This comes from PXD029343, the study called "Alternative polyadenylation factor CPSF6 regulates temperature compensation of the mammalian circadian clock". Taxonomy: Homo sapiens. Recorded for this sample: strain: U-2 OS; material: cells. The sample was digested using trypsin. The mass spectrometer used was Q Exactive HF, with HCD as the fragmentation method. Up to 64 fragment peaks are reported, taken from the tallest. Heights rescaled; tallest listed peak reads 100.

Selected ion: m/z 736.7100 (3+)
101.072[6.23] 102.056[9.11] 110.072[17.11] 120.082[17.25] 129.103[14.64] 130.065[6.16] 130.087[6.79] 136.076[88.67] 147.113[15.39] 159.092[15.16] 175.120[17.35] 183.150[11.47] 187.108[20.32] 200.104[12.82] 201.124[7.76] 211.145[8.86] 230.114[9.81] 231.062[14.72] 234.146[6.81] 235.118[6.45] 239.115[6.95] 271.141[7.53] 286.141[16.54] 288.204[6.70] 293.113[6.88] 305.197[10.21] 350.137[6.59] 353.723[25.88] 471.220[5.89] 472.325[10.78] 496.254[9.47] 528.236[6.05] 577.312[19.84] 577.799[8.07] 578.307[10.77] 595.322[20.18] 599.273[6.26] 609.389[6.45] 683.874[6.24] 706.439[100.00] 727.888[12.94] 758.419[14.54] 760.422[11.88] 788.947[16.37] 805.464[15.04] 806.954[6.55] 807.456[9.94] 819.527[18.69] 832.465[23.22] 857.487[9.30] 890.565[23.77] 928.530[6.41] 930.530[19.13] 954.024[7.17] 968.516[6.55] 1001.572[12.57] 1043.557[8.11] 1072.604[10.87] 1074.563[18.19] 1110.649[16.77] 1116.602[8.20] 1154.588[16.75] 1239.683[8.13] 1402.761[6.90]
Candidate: DDAGWSPLHIAASAGRDEIVK (confidence 90%)
Mods: none
Formula: C96H150N28O32
Monoisotopic mass: 2207.0971 Da
Precursor error: +5.0 ppm
Share of listed intensity explained: 17%
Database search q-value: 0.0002
Organism: Homo sapiens
Precursor neutral mass: 2207.108 Da
Residues whose order the peaks leave open: G4-W5, P7-L8, H9-I10, A11-V20
Peak identities: y16++ = 832.465; imm(H) = 110.072; y15++ = 788.947; y1 = 147.113; imm(W) = 159.092; b2 = 231.062; y1-H2O = 129.103; imm(E) = 102.056; y11 = 1116.602; y18++ = 954.024; y1-NH3 = 130.087; y13++ = 683.874
Probably mixed in: GAAAEAAGILQDAVSK, 2+, precursor 736.39. Ions: b3 = 200.104; y2 = 234.146; b4 = 271.141; b6 = 471.220; y7 = 760.422; y9 = 930.530; y10 = 1001.572; y11 = 1072.604